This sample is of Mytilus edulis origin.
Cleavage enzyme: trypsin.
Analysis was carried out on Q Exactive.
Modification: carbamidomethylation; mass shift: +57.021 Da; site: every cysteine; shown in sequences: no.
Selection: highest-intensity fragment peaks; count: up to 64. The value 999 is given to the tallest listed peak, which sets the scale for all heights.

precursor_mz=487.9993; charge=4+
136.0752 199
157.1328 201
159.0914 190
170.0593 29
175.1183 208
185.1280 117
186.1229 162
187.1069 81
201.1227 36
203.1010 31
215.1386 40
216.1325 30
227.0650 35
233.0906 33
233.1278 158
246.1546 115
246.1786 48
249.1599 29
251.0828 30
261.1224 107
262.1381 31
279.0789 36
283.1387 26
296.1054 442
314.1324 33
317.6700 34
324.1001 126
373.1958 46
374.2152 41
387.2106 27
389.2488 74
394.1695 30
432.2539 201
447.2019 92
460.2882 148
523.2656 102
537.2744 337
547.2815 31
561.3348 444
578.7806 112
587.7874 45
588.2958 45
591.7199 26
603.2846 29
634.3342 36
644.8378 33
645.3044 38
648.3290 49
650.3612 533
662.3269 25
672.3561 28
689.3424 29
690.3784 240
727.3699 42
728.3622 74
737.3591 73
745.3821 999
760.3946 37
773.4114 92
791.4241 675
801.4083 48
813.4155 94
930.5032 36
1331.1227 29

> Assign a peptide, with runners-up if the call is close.
- SKPYWLEDGKPTDKER - firm, 99%

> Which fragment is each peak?
745.3821	y(6)
175.1183	y(1)
432.2539	y(3)
136.0752	imm. Y
159.0914	imm. W
578.7806	y(10)-H2O++
523.2656	y(9)++
447.2019	internal PYW
648.3290	y(5)
373.1958	y(6)++
587.7874	y(10)++
727.3699	y(6)-H2O
645.3044	b(5)-NH3
634.3342	a(5)
930.5032	y(8)
314.1324	internal PTD
547.2815	y(4)
216.1325	b(2)
662.3269	b(5)

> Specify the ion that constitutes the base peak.
The ion at m/z 745.3821 is y(6), corresponding to the last 6 residues (PTDKER), charge 1+.

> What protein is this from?
NRCAM (MEDL_4160, A0A8S3Q1P9), residues 329 to 344.

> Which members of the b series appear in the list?
b2 and b5.

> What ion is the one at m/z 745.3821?
The annotation at m/z 745.3821 is y(6), which stands for the last 6 residues (PTDKER), charge 1+.